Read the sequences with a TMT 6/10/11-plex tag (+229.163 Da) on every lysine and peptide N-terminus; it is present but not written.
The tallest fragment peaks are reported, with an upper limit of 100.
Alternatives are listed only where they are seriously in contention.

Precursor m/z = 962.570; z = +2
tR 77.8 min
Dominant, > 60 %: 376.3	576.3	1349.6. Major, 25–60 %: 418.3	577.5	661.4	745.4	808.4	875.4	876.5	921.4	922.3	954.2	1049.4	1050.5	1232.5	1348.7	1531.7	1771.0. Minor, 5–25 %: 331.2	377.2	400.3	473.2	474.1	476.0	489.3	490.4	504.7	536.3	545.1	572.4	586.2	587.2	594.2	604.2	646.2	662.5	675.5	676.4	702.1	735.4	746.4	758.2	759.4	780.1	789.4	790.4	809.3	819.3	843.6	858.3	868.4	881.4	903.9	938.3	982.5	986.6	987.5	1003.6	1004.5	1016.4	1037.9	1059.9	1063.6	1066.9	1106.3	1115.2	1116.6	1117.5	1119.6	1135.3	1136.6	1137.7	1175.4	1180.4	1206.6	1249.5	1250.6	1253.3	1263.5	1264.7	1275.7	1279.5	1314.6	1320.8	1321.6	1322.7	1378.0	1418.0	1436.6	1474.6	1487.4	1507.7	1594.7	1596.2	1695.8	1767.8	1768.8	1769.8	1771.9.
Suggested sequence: TSWGFLQSLVSIK
Probability correct: 99%
Monoisotopic mass: 1923.1235 Da; Share of listed intensity explained: 37%; Cleavages seen: 12 of 12; Source protein: Zinc finger protein 281 (ZNF281, Q9Y2X9); Protein positions: 116-128; Species: Homo sapiens; Precursor neutral mass: 1923.125 Da; Order not fixed by the main ion series: none
Labelled peaks: b1 = 331.2; y1 = 376.3; y1 isotope = 377.2; b2-H2O = 400.3; b2 = 418.3; y2 = 489.3; a3 or y3 = 576.3; b3-H2O = 586.2; b3 = 604.2; b4 = 661.4; b4 isotope = 662.5; y4 = 675.5; b5 = 808.4; b5 isotope = 809.3; y6 = 875.4; b6 = 921.4; y7-NH3 = 986.6; y7 = 1003.6; b7 = 1049.4; y8 = 1116.6; b8-NH3 = 1119.6; b8 = 1136.6; b8 isotope = 1137.7; y10 = 1320.8; y10 isotope = 1321.6; b10 = 1348.7

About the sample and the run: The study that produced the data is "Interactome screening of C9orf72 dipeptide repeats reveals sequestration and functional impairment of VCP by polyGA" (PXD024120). The biological material was derived from Homo sapiens. Sample conditions: strain: HEK293T; material: cells; extract: streptavidin pull-down of biotinylated proteins; mixed conditions: BioID2 alone, BioID2-polyGP, -polyGA, -polyPA, -polyGR, -polyPR, pools. The protein sample was treated with trypsin for digestion. Note that the data were acquired on Orbitrap Fusion Lumos with CID fragmentation. The fragment scans are low resolution (about ±0.5 m/z).